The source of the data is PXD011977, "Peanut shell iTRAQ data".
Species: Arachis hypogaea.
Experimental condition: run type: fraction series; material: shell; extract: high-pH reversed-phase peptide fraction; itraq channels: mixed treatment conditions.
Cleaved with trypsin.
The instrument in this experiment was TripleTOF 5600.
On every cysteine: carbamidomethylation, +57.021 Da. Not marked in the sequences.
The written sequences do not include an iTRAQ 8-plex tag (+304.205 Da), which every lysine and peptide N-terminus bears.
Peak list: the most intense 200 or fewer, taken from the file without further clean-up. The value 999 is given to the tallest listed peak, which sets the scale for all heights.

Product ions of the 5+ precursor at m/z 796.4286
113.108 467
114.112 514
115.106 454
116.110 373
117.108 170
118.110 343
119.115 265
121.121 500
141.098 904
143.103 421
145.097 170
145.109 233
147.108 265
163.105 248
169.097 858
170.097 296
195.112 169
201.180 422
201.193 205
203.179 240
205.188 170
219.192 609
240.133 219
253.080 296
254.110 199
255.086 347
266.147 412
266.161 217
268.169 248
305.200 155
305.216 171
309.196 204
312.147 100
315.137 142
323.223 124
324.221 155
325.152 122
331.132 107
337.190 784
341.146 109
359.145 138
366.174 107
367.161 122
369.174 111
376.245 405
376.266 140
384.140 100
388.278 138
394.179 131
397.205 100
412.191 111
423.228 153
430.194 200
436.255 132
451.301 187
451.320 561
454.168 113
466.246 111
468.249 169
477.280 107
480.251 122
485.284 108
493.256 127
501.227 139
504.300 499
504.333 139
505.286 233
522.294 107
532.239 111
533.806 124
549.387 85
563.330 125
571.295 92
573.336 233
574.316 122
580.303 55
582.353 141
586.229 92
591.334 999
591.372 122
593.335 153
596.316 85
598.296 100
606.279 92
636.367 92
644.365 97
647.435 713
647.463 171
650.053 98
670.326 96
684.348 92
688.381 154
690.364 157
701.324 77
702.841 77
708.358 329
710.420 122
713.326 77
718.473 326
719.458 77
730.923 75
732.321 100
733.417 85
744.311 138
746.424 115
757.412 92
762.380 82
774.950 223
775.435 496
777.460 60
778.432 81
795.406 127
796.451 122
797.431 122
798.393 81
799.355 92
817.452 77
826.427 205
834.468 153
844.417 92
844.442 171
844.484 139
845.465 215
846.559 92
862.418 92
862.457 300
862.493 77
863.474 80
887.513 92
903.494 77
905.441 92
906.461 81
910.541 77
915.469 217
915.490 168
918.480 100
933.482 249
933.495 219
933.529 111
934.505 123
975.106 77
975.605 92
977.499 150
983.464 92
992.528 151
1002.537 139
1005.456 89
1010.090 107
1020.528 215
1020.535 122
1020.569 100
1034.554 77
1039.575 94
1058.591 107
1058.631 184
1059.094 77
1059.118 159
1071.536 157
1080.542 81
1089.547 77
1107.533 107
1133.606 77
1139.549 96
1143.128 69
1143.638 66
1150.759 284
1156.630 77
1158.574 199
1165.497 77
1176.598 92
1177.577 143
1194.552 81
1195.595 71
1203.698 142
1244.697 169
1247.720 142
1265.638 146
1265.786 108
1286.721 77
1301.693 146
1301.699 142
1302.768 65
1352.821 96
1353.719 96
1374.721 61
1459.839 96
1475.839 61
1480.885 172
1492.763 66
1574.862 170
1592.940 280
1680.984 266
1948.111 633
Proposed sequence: AQSPSSASSSASSSPAPAPAPAVEAQSDKAPVK
How sure: 99%
PTMs: only the fixed ones
Precursor error: -1.1 ppm
Matched intensity: 36%
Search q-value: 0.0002
Protein match: Dihydrolipoamide acetyltransferase component of pyruvate dehydrogenase complex (Ahy_B09g099147, A0A444XTX5)
Taxon: Arachis hypogaea
Order not fixed by the main ion series: S10-A11, S12-A18, P21-V23, E24-A25, P31-V32
Fragment ions: b3 = 591.334; y3 = 647.435; y13 = 1948.111; y1 = 451.320; reporter ion = 114.112; reporter ion = 121.121; b2 = 504.300; b5 = 775.435; reporter ion = 113.108; reporter ion = 115.106; int PAP = 266.147; b1 = 376.245; reporter ion = 116.110; reporter ion = 118.110; y4 = 718.473; b6 = 862.457; y5 = 1150.759; y10 = 1680.984; reporter ion = 119.115; b3-18 = 573.336; int APA = 240.133; b7 = 933.495; b8 = 1020.528; int PSSAS = 430.194; y15(2+) = 1058.631; y8 = 1480.885; b6-18 = 844.442; reporter ion = 117.108; b7-18 = 915.490; y3(2+) = 324.221; b4 = 688.381; a8 = 992.528; b11 = 1265.638; b10-17 = 1177.577; int PAPAV = 436.255; b7 isotope = 934.505; b3-17 = 574.316; y6 = 1265.786; y14(2+) = 1010.090; b9 = 1107.533; int PAVE = 397.205; y13(3+) = 650.053; y7 = 1352.821; y27(3+) = 1039.575; b5-18 = 757.412; b9-18 = 1089.547